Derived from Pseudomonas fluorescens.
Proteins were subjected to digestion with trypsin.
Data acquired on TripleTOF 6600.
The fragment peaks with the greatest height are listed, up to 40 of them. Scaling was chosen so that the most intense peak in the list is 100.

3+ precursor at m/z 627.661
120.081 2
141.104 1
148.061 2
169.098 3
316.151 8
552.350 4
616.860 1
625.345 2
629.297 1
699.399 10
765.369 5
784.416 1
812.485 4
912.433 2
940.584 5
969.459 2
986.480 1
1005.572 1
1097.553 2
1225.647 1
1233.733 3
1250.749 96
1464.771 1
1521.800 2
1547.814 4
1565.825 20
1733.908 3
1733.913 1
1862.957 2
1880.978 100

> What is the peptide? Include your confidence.
FADRFGAFGKKPAATPAE
Assignment confidence: 99%

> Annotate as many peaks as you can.
immonium F = 120.081, y(1) = 148.061, y(3) = 316.151, b(7) = 765.369, y(8) = 784.416, b(8) = 912.433, b(9) = 969.459, b(10) = 1097.553, b(11) = 1225.647, b(14) = 1464.771, b(15) = 1565.825, y(17) = 1733.908, b(17) = 1733.913, precursor = 1880.978

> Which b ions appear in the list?
b7, b8, b9, b10, b11, b14, b15 and b17.

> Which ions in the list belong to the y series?
y1, y3, y8 and y17.

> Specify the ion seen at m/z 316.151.
m/z 316.151 represents y(3), namely the last 3 residues (PAE), charge 1+.